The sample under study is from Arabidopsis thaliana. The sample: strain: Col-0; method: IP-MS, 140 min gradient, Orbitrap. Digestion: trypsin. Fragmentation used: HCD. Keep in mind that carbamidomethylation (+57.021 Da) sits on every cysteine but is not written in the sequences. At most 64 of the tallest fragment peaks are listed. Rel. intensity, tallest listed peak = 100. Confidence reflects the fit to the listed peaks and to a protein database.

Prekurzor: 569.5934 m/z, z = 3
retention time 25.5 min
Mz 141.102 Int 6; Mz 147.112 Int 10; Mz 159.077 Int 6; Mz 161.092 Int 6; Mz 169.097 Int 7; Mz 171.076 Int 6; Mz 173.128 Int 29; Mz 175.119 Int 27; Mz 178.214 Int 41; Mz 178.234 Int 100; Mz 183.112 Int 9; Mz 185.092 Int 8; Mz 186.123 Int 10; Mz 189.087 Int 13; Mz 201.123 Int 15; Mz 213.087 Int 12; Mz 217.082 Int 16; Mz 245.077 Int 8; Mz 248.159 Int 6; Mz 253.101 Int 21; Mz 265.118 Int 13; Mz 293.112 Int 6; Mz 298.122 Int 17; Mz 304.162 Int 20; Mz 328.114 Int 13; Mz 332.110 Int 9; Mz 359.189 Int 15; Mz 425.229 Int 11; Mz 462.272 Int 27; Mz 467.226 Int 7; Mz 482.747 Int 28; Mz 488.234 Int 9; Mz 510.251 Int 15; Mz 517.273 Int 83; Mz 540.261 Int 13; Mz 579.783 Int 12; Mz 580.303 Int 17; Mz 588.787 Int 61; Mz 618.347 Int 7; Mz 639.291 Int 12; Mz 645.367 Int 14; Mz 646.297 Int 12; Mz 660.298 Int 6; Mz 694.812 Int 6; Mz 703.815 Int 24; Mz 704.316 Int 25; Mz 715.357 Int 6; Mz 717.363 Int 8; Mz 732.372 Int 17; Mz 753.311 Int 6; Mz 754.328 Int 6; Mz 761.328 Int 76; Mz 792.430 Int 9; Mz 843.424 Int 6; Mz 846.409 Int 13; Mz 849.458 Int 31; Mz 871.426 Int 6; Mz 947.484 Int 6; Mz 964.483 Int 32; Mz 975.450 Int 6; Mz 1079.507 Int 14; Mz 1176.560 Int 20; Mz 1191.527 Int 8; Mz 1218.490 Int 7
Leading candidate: GKDEEEMRGEIEER
Assignment confidence: very likely
Modified residues: none; Elemental formula: C67H111N21O29S; Mass error: +0.4 ppm; Intensity explained: 20%; Bond coverage: 6 of 13; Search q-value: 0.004; Residues the ladder does not order: G1-K2, M7-E12
Peak identities: y12^2+ (761.328), y1 (175.119), y11^2+ M+1 (704.316), y11^2+ (703.815), y2 (304.162), y8^2+ (510.251), y10^2+ (639.291), b2 (186.123), b2-NH3 (169.097), y7-NH3 (871.426), y11-H2O^2+ (694.812)
Probable co-eluting peptide: VTSEDPDDGFKPTSGR/3 at m/z 569.93, with b2 (201.123), y5 (517.273), y6 (645.367), y8 (849.458), y9 (964.483), y10 (1079.507), y11 (1176.560)